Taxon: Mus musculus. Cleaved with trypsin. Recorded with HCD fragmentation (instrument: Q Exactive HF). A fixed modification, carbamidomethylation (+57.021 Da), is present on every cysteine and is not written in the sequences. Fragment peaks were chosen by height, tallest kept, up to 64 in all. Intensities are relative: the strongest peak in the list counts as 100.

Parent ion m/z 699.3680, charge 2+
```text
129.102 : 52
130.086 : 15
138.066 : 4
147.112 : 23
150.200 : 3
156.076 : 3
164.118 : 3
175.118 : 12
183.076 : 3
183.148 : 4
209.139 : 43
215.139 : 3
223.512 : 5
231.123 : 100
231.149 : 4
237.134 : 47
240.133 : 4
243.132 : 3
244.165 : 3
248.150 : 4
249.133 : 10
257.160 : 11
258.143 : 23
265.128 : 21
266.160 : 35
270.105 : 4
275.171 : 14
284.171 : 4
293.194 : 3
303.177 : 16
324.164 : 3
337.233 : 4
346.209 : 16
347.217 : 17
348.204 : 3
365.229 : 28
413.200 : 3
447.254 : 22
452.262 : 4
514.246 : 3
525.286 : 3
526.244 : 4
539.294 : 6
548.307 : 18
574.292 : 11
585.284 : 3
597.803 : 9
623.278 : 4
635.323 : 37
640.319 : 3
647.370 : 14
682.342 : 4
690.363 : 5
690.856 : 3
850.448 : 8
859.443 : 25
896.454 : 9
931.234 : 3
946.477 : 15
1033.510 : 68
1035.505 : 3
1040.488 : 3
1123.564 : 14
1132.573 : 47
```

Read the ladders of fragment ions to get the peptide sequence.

A precursor at m/z 699.3680 with charge 2+ means a neutral mass of 1396.721 Da.

y series (read from the C-terminus; start 19.018, water plus a proton):
y1 147.112: +128.094 = K
y2 275.171: +128.059 = Q
y3 346.209: +71.038 = A
y4 447.254: +101.045 = T
y5 548.307: +101.053 = T
y6 647.370: +99.063 = V
y8 859.443: +212.073 = a gap consistent with D + P
y9 946.477: +87.034 = S
y10 1033.510: +87.033 = S
y11 1132.573: +99.063 = V
Step from the last y ion to MH+: 265.16 = a gap consistent with H + K

b series from the N-terminal end, starting value H+ (1.007):
b2 266.160: +265.153 = a gap consistent with H + K
b3 365.229: +99.069 = V
b4 452.262: +87.033 = S
b5 539.294: +87.032 = S
b? 850.448: +311.154 = a gap, left open
b? 1123.564: +273.116 = a gap consistent with C(+57.02) + L/I, or S + W
What remains between the final b ion and the whole peptide (MH+, less water)? 256.15 = a gap consistent with K + Q

Sequence with mass gaps: (265.153 Da)VSS(212.073 Da)VTTAQK.

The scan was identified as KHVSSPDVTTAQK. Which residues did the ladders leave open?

KH accounts for the 265.153 gap (calc. 265.154).
PD accounts for the 212.073 gap (calc. 212.080).
Its calculated mass is 1396.731 Da, and the precursor gives 1396.721.

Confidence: 0.99
Interpreted peaks:
- y(1)-H2O+, 129.102
- y(1)-NH3+, 130.086
- y(1)+, 147.112
- int(HV-CO), 209.139
- int(HV), 237.134
- b(2)-H2O+, 248.150
- b(2)-NH3+, 249.133
- y(2)-H2O+, 257.160
- y(2)-NH3+, 258.143
- b(2)+, 266.160
- y(2)+, 275.171
- int(HVS), 324.164
- a(3)+, 337.233
- y(3)+, 346.209
- b(3)-H2O+, 347.217
- b(3)-NH3+, 348.204
- b(3)+, 365.229
- int(PDVT), 413.200
- y(4)+, 447.254
- b(4)+, 452.262
- int(PDVTT), 514.246
- b(5)+, 539.294
- y(5)+, 548.307
- int(PDVTTA), 585.284
- y(12)++, 635.323
- y(6)+, 647.370
- p-H2O++, 690.363
- p-NH3++, 690.856
- b(8)+, 850.448
- y(8)+, 859.443
- y(9)+, 946.477
- y(10)+, 1033.510
- b(10)-NH3+, 1035.505
- b(11)+, 1123.564
- y(11)+, 1132.573